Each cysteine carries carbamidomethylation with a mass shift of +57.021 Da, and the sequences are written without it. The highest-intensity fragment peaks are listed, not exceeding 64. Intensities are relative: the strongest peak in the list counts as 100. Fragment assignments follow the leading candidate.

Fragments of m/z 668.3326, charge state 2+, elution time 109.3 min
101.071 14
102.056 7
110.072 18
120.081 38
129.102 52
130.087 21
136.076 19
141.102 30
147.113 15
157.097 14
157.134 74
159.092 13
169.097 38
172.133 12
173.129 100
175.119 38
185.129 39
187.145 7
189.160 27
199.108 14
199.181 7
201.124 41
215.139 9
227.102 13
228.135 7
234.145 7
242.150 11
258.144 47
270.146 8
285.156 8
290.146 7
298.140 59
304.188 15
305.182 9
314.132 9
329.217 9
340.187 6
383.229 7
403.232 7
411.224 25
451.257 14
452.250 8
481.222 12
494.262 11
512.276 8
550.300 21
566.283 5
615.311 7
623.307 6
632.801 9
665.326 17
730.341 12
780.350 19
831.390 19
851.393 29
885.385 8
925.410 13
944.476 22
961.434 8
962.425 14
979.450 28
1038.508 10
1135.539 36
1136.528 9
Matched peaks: 175.119 (y1) | 290.146 (y2) | 403.232 (y3) | 550.300 (y4) | 665.326 (y5) | 780.350 (y6) | 851.393 (y7) | 979.450 (y8) | 1135.539 (y10) | 201.124 (b2) | 258.144 (b3) | 961.434 (y8-H2O) | 962.425 (y8-NH3) | 481.222 (y8-H2O²⁺) | 173.129 (a2) | 285.156 (internal GVQ) | 101.071 (imm(Q)) | 120.081 (imm(F))
Peptide: SIGVQADDFLDR
Probability correct: 99%
Mods: none; Calculated monoisotopic mass: 1334.6466 Da; Bonds covered: 10 of 11; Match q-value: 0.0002; Source protein: GATA-type domain-containing protein (lin-66, O62020); Location: 497-508; Order not shown by the fragments: S1-I2

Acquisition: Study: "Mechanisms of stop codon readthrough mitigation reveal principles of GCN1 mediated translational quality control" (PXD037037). The study's record names Caenorhabditis elegans and Homo sapiens. Proteins were proteolysed with trypsin. The spectra come from Q Exactive HF, and fragmentation was by HCD.